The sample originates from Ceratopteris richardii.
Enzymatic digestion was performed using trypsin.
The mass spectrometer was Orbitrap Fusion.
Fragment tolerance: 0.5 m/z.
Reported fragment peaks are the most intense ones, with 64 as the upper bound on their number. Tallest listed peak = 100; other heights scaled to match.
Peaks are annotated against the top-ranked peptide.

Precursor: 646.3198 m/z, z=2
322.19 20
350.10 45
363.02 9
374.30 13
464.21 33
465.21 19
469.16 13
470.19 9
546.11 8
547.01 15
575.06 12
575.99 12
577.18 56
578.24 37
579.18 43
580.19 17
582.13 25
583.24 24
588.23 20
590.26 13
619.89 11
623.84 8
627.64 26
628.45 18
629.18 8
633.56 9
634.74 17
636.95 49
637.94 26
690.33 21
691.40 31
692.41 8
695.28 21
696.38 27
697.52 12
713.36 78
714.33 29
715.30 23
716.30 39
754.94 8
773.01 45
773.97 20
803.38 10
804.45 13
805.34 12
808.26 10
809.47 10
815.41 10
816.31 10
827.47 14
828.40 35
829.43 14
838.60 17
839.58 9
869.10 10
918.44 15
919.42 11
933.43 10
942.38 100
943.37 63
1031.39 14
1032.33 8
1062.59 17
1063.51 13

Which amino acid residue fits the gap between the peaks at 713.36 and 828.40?
The distance between the peaks is 115.04, which fits the residue mass of aspartate (D), 115.03.

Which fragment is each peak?
y3+ +LNK 374.30 | y6+ +PEI 713.36 | y7+ +D 828.40 | y8+ +N 942.38 | b2+ +YW 350.10 | b3+ +N 464.21 | b4+ +D 579.18 | b7+ +PEI 918.44 | b8+ +L 1031.39 | y6-NH3+ 696.38 | a2+ 322.19 | p-H2O++ 636.95 | b4+ iso1 580.19 | y6-NH3+ iso1 697.52 | y6+ iso1 714.33 | y7+ iso1 829.43 | b7+ iso1 919.42 | y8+ iso1 943.37 | b8+ iso1 1032.33

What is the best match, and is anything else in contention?
YWNDPEILNK
Certainty: 99%

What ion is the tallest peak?
For m/z 942.38, the assignment is y8+: the last 8 residues (NDPEILNK), charge 1+.

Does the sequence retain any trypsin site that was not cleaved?
Zero missed sites.

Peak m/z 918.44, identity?
m/z 918.44 represents b7+, namely the first 7 residues (YWNDPEI), charge 1+.

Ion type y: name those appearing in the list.
y3, y6, y7 and y8.